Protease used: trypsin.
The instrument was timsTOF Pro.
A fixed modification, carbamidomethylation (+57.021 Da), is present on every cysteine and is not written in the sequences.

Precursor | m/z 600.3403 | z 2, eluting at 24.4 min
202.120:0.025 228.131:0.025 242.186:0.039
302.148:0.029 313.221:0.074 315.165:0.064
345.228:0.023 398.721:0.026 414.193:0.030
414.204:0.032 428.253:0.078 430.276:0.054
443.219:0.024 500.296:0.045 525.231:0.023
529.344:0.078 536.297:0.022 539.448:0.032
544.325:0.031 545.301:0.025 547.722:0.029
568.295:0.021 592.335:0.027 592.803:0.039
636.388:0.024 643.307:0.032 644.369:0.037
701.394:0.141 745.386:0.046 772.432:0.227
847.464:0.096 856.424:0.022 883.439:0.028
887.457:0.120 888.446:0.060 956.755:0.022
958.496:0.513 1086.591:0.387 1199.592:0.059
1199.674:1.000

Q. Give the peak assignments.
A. 242.186 b2, 313.221 b3, 315.165 int KAD, 428.253 b4, 430.276 y4, 529.344 y5, 644.369 y6, 701.394 y7, 772.432 y8, 887.457 y9, 958.496 y10, 1086.591 y11, 1199.674 precursor

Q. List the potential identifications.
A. LKADAGDVAAIR
Posterior probability: 0.99